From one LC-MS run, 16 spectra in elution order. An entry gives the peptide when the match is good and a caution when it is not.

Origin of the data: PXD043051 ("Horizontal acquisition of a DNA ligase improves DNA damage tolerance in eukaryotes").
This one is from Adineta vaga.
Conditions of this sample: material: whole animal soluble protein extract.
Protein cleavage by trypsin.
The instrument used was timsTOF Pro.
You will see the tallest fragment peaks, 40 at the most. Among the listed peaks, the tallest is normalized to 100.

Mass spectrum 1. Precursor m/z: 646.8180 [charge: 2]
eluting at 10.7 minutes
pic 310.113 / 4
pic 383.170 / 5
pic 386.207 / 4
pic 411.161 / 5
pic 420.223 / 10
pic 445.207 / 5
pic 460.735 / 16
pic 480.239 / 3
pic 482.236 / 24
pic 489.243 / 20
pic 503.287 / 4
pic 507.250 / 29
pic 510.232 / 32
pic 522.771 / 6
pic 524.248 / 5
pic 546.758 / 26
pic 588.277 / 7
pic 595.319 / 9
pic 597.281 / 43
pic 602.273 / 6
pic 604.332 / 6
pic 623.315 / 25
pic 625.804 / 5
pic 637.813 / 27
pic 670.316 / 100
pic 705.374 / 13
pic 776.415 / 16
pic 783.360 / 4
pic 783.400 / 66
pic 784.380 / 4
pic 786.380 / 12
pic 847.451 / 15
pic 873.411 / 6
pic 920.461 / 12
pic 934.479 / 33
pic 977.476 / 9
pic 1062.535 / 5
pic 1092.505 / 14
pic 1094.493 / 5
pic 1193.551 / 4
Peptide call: VTDGHLYSGTS[Formyl]K
P(correct): 45%
Other possibilities: VTDGHLYSGT[Formyl]SK, probability 35%; VTDGHLYS[Formyl]GTSK, probability 10%
Positional isomers that this scan does not fully resolve.
Observed mass: 1291.621 Da
Ions assigned (top candidate):
670.316 y6+
783.400 y7+
597.281 y11++
510.232 b5+
507.250 y5+
637.813 precursor-H2O++
546.758 y10++
623.315 b6+
489.243 y9++
460.735 y8++
1092.505 y10+
920.461 y8+
786.380 b7+
977.476 y9+
588.277 y11-H2O++
873.411 b8+
1193.551 y11+
480.239 y9-H2O++

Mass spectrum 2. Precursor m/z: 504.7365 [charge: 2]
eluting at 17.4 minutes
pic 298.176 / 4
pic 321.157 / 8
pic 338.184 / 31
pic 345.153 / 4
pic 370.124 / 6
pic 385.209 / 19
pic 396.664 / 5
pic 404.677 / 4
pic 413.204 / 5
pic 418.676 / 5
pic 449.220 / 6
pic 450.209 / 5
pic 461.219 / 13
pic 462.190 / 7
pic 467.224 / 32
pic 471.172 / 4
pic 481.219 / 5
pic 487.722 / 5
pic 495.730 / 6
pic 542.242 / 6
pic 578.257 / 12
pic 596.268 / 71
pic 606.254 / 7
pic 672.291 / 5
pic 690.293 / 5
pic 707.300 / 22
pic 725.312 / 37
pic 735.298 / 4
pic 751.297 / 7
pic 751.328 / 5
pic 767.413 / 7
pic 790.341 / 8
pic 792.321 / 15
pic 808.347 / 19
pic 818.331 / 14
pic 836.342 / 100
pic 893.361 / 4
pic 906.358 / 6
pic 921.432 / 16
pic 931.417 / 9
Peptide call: T[Dehydrated]LTDEEYR
P(correct): 35%
Other possibilities: TLT[Dehydrated]DEEYR, probability 35%; TLTD[Dehydrated]EEYR, probability 20%
Positional isomers that this scan does not fully resolve.
Observed mass: 1007.458 Da
Ions assigned (top candidate):
596.268 y4+
467.224 y3+
338.184 y2+
385.209 a4+
578.257 y4-H2O+
321.157 y2-NH3+
449.220 y3-H2O+
495.730 precursor-H2O++
542.242 b5+
413.204 b4+
298.176 b3+

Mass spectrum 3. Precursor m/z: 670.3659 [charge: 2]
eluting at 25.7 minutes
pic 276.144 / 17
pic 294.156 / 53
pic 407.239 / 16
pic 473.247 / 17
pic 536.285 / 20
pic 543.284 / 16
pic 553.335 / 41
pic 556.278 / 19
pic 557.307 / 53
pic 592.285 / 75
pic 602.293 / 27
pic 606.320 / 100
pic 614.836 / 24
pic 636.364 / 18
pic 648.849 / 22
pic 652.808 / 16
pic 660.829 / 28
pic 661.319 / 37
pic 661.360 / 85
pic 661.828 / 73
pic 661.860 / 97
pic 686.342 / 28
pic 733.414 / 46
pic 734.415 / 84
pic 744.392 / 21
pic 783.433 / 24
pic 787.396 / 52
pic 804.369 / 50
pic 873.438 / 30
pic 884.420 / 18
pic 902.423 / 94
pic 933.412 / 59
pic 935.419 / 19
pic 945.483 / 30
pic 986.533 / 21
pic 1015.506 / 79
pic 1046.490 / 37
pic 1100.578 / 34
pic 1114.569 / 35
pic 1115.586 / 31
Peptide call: KPVLS[Formyl]TEPDAVR
P(correct): 90%
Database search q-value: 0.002
Observed mass: 1338.717 Da
Residues the ladder does not order: P8-R12
Ions assigned:
606.320 y11++
661.860 precursor-NH3++
902.423 y8+
661.360 precursor-H2O++
1015.506 y9+
557.307 y5+
787.396 y7+
553.335 b5+
1114.569 y10+
686.342 y6+
783.433 b7+
636.364 b6-H2O+
884.420 y8-H2O+

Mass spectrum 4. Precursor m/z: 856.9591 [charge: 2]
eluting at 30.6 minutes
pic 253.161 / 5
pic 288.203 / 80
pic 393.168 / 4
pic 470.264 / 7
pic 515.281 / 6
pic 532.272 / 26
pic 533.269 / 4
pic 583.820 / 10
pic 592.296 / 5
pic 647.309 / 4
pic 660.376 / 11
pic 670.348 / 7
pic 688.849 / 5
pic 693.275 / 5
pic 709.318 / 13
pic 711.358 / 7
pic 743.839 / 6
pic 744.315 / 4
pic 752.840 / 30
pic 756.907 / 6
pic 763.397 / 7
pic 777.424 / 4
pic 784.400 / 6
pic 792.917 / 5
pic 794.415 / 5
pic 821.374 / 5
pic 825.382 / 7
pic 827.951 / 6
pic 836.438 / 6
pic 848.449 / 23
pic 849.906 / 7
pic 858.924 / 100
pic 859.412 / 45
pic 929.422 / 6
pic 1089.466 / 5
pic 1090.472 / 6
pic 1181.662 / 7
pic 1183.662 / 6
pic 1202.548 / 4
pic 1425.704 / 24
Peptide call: KFGAE[Methyl]LIHRDEDIR
P(correct): 35%
Observed mass: 1711.904 Da
Ions assigned:
288.203 y2+
532.272 y4+
1425.704 b12+
848.449 precursor-NH3++
660.376 b6+
583.820 y9++
1181.662 b10+
784.400 y13-NH3++
792.917 y13++
647.309 y5+

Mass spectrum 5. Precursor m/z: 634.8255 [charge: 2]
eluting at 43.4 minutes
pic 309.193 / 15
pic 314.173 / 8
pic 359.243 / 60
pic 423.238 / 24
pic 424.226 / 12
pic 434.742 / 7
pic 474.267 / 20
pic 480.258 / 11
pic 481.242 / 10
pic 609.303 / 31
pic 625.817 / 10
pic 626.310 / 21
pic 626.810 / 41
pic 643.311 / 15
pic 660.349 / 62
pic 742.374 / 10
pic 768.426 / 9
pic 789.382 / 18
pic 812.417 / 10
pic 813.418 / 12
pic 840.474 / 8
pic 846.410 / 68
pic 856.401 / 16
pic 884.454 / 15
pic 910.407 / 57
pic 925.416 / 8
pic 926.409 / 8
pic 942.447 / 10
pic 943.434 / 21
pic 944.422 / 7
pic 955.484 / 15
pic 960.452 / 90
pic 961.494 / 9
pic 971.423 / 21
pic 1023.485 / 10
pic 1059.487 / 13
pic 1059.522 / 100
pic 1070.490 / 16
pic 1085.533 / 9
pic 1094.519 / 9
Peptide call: no reliable match
Observed mass: 1267.636 Da

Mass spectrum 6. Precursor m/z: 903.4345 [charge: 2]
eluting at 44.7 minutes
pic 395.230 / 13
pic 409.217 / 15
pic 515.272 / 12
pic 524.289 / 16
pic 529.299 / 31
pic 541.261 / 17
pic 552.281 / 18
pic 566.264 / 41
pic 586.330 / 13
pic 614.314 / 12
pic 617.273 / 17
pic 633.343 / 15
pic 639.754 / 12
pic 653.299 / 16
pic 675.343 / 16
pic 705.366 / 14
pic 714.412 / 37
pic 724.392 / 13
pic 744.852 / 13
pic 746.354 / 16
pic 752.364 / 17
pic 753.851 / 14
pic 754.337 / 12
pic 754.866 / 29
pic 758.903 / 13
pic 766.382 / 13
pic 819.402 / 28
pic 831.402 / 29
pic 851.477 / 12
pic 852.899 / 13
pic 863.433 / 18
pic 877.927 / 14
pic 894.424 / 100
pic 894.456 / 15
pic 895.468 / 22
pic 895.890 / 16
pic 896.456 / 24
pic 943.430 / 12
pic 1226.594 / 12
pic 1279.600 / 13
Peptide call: not identified
Observed mass: 1804.854 Da

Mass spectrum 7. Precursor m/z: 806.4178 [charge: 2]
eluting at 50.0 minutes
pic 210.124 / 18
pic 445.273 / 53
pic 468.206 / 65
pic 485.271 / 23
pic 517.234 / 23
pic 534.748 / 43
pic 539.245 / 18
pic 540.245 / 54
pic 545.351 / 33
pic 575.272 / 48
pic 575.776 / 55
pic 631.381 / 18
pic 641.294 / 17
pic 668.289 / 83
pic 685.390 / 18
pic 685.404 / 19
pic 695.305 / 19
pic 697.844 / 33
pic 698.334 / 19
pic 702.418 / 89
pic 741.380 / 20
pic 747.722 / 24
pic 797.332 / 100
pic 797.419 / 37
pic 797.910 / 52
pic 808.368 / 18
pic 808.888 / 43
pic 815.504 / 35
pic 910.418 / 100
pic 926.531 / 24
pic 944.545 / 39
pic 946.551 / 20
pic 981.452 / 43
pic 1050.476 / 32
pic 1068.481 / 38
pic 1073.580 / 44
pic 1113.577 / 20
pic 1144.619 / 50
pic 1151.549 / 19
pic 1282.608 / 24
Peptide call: QVE[Dehydrated]EAEEIASVNLAK
P(correct): 45%
Other possibilities: QVEE[Dehydrated]AEEIASVNLAK, probability 45%
Positional isomers that this scan does not fully resolve.
Observed mass: 1610.821 Da
Ions assigned (top candidate):
797.332 b7+
910.418 b8+
702.418 y7+
668.289 b6+
468.206 b4+
445.273 y4+
797.910 precursor-NH3++
1144.619 y11+
1073.580 y10+
981.452 b9+
944.545 y9+
1068.481 b10+
797.419 precursor-H2O++
815.504 y8+
1050.476 b10-H2O+
926.531 y9-H2O+
631.381 y6+
539.245 b5+
685.390 y7-NH3+
210.124 b2-H2O+

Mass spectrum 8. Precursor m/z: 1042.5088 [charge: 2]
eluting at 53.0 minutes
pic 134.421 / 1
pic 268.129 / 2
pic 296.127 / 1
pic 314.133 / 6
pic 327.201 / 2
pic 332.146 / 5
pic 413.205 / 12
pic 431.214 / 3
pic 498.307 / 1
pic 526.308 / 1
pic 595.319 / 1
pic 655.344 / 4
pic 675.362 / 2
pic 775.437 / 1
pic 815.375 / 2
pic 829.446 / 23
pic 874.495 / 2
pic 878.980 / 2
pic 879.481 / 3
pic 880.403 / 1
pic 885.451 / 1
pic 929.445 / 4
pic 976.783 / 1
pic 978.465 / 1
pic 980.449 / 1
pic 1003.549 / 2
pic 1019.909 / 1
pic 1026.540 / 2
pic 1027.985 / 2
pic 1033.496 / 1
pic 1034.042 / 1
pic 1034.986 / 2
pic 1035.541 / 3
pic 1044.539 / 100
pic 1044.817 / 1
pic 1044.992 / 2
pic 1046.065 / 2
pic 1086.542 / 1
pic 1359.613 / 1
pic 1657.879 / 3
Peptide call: NLVQASHDDAMNLLYSHR
P(correct): 75%
Observed mass: 2083.003 Da
Ions assigned:
675.362 y5+
327.201 b3+
815.375 y14++
595.319 b6-H2O+
1033.496 precursor-H2O++
526.308 b5+
1086.542 y9-H2O+
885.451 y7-NH3+
980.449 b9+
498.307 a5+

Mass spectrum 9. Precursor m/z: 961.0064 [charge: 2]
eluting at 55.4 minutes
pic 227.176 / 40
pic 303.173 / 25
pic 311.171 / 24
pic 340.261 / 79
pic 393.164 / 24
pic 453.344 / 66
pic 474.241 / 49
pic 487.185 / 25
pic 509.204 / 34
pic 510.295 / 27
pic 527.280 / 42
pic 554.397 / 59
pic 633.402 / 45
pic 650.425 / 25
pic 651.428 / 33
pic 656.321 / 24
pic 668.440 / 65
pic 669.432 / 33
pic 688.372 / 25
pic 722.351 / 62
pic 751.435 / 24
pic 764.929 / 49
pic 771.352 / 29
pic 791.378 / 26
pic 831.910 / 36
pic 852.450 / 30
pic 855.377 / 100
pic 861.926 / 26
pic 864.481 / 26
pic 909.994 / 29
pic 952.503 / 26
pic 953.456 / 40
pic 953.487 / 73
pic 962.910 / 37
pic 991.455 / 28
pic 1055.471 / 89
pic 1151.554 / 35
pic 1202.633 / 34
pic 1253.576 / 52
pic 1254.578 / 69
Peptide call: LIIITNPNVDHQAVSEAS
P(correct): 85%
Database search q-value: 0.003
Observed mass: 1919.998 Da
Residues the ladder does not order: P7-V14, S15-S18
Ions assigned:
340.261 b3+
1254.578 y12+ isotope
453.344 b4+
668.440 b6+
554.397 b5+
1253.576 y12+
764.929 b14++
227.176 b2+
791.378 y15++
952.503 precursor-NH3++
650.425 b6-H2O+
311.171 PNV internal
393.164 y4+

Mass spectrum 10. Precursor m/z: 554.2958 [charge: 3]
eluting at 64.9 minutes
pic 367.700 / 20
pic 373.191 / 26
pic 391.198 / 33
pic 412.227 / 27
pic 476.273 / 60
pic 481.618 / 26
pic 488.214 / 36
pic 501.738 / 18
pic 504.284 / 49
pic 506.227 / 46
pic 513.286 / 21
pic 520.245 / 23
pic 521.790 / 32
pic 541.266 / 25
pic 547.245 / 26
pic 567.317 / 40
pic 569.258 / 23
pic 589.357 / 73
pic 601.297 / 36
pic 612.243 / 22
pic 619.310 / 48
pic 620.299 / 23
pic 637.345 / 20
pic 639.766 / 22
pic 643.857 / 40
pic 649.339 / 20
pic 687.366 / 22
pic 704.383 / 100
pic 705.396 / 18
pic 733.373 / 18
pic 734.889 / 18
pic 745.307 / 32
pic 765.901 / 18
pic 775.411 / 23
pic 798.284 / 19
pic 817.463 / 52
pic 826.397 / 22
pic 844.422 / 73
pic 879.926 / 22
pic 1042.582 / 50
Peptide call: no confident match
Observed mass: 1659.866 Da

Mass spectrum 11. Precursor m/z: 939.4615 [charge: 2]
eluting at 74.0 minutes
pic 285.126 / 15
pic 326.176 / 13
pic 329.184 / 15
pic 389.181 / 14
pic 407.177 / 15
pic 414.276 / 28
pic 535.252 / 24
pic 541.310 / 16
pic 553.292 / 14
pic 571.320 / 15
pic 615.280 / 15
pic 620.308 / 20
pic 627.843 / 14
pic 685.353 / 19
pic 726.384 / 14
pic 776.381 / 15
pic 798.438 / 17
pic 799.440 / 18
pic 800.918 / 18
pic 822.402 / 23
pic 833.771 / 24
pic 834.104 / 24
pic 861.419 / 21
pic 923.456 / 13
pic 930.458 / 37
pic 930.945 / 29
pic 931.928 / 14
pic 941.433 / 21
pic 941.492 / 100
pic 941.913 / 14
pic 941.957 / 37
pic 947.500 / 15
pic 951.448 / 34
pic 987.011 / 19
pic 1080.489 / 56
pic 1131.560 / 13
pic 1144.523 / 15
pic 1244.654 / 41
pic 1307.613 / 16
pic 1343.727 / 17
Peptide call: VGTAIENIEEDFQN[Deamidated]GLK
P(correct): 80%
Other possibilities: VGTAIENIEEDFQ[Deamidated]NGLK, probability 5%
Positional isomers that this scan does not fully resolve.
Observed mass: 1876.908 Da
Ions assigned (top candidate):
1080.489 y9+
930.458 precursor-H2O++
951.448 y8+
930.945 precursor-NH3++
822.402 y7+
861.419 y15++
685.353 b7+
798.438 b8+
1307.613 y11+
329.184 b4+

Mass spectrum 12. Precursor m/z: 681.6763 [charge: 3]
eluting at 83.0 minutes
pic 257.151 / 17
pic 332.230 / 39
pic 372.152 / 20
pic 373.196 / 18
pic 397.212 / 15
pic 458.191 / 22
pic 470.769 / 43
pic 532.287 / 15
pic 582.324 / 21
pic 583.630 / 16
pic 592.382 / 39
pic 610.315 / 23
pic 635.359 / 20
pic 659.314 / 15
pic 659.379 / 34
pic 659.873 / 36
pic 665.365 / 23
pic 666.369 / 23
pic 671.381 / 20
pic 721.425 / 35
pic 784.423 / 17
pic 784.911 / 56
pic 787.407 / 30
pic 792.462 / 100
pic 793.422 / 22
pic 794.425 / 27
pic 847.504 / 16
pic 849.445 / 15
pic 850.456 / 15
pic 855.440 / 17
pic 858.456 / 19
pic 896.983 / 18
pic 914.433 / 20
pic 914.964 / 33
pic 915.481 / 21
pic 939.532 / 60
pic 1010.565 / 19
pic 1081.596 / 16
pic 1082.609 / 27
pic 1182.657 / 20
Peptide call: DVDQQQFTAAFAEFLK[Carbamidomethyl]K
P(correct): 70%
Other possibilities: DVDQQQFTAAFAEFLKK[Carbamidomethyl], probability 5%
Positional isomers that this scan does not fully resolve.
Observed mass: 2042.007 Da
Ions assigned (top candidate):
792.462 y6+
939.532 y7+
784.911 y13-NH3++
332.230 y2+
592.382 y4+
721.425 y5+
914.964 y15++
665.365 y11++
610.315 y15+++
458.191 b4+
793.422 y13++
1182.657 y10+
372.152 DQQ internal
1010.565 y8+
784.423 y13-H2O++
1081.596 y9+

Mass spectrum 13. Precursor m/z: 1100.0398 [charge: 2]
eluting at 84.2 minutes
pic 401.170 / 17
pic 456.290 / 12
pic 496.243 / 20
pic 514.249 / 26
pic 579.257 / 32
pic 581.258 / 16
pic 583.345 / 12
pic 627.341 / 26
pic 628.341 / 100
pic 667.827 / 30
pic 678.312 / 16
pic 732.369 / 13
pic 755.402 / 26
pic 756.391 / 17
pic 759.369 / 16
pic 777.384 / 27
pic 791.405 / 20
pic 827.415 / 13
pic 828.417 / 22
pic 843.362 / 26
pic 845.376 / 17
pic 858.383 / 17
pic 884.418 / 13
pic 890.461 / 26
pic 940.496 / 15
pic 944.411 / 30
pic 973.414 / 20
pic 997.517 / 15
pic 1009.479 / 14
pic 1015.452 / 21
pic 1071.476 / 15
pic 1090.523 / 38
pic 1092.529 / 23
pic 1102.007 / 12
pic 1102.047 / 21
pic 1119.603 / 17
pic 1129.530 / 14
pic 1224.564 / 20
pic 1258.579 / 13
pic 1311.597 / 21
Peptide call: ILLDQEDIELASEYDQFR selected as M+2
P(correct): 85%
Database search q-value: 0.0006
Observed mass: 2198.065 Da (M+2 peak)
Residues the ladder does not order: I1-Q5, E6-D7, E9-L10, S12-R18
Ions assigned:
1090.523 precursor-NH3++
944.411 y7+
828.417 b7+ isotope
1015.452 y8+
940.496 b8+
827.415 b7+
583.345 b5+

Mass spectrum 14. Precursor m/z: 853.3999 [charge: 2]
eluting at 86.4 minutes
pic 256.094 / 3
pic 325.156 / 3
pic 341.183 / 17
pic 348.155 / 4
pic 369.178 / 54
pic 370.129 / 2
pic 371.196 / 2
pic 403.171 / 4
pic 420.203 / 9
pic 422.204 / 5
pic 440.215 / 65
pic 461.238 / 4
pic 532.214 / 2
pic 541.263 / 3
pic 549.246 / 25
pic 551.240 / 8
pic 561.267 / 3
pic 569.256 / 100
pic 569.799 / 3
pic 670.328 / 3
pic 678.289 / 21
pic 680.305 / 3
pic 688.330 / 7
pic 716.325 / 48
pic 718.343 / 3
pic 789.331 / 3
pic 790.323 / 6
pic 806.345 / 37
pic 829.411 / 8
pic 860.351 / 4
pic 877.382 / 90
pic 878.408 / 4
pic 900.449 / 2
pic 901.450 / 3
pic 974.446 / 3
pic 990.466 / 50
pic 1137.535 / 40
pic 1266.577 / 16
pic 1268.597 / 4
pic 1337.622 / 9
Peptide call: TN[Ammonia-loss]GLAEFIAQEEMNR
P(correct): 70%
Observed mass: 1704.785 Da
Ions assigned:
569.256 b6+
877.382 y7+
440.215 b5+
369.178 b4+
990.466 y8+
716.325 b7+
1137.535 y9+
806.345 y6+
549.246 y4+
678.289 y5+
341.183 a4+
1266.577 y10+
420.203 y3+
1337.622 y11+
829.411 b8+
551.240 b6-H2O+
688.330 a7+
422.204 b5-H2O+
403.171 y3-NH3+
860.351 y7-NH3+
461.238 LAEF internal
348.155 AEF internal
541.263 a6+
256.094 b3+
371.196 GLAE internal
900.449 b9+
532.214 y4-NH3+

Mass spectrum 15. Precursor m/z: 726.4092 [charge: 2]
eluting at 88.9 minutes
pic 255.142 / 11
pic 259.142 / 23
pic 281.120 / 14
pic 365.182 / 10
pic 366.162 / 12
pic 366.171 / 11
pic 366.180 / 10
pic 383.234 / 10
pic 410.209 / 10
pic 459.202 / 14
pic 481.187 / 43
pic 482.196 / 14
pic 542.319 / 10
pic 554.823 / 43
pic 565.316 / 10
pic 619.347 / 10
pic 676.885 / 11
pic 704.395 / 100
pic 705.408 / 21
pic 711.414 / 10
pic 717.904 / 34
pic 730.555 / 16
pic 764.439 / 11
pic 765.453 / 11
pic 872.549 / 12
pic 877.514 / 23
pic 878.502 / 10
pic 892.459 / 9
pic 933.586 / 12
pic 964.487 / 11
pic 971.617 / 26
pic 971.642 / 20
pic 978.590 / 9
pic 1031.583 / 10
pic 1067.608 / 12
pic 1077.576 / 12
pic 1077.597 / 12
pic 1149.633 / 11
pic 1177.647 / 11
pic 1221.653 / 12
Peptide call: TLEDVLSLAIVTR with a sodium ion in place of a proton (+21.982 Da) (unlocalised)
P(correct): 90%
Observed mass: 1450.804 Da
Ions assigned:
481.187 b4+
971.617 y9+
259.142 y2-NH3+
1077.576 b10+
366.162 b3+
872.549 y8+
964.487 b9+
542.319 y5-NH3+

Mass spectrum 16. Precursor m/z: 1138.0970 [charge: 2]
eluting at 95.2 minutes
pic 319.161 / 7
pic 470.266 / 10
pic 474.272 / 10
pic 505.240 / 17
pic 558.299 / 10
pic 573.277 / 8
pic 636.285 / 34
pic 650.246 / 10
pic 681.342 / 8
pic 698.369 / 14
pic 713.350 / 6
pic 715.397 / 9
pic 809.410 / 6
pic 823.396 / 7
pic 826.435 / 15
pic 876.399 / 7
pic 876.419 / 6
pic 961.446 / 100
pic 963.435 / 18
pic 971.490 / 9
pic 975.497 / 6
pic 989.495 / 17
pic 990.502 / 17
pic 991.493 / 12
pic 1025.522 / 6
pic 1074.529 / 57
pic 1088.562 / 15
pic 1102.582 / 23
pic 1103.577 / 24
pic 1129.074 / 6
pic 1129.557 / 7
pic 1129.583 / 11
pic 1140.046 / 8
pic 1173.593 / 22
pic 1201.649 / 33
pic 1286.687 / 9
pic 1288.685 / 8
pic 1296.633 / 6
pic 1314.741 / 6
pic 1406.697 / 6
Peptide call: ILLENDQFIILPDIMWDGK selected as M+2
P(correct): 85%
Other possibilities: ILLENDQ[Deamidated]FIILPDIMWDGK selected as M+1, probability 5%
Deamidation and a 13C precursor both add about 1 Da.
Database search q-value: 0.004
Observed mass: 2274.179 Da (M+2 peak)
Residues the ladder does not order: I1-D6, F8-I10, P12-I14, D17-K19
Ions assigned (top candidate):
961.446 y8+
1074.529 y9+
636.285 y5+
505.240 y4+
826.435 b7+
698.369 b6+
681.342 b6-NH3+
319.161 y3+
809.410 b7-NH3+